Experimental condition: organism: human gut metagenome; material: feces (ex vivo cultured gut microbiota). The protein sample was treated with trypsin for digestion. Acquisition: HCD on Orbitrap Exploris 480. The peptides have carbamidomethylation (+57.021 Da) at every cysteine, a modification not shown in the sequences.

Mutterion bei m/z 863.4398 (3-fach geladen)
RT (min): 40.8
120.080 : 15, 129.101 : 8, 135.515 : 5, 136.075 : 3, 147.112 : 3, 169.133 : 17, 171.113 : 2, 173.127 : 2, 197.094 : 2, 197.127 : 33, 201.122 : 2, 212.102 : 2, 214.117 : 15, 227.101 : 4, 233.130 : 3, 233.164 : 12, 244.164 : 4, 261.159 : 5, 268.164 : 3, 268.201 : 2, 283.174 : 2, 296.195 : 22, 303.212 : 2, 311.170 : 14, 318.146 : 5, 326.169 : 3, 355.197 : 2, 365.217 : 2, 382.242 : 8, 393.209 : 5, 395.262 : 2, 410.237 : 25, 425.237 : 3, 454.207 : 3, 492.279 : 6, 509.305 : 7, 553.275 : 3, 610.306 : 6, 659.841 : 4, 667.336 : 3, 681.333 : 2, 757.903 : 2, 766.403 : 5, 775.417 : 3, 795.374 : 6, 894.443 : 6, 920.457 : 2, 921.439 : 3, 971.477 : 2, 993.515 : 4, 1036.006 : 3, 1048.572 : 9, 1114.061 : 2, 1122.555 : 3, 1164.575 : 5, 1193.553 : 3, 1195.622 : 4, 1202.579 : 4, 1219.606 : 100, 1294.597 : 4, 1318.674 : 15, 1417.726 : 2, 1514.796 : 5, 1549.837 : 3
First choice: FLTGVEYNDPEKFPYSAVIDRK
Posterior probability: 90%
Not ruled out: none close
Mods: none | Calculated monoisotopic mass: 2587.2959 Da | Precursor mass error: +0.7 ppm | Intensity explained: 17% | Bonds covered: 8 of 21 | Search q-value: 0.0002 | Precursor neutral mass: 2587.298 Da
Interpreted peaks:
* 120.080 = immonium F
* 233.164 = a2
* 1048.572 = y9
* 129.101 = y1-H2O
* 1164.575 = y20++
* 261.159 = b2
* 766.403 = y13-H2O++
* 775.417 = y13++
* 136.075 = immonium Y
* 1549.837 = y13
* 147.112 = y1
* 1036.006 = y17++
* 1114.061 = y19++
* 303.212 = y2
* 971.477 = y16++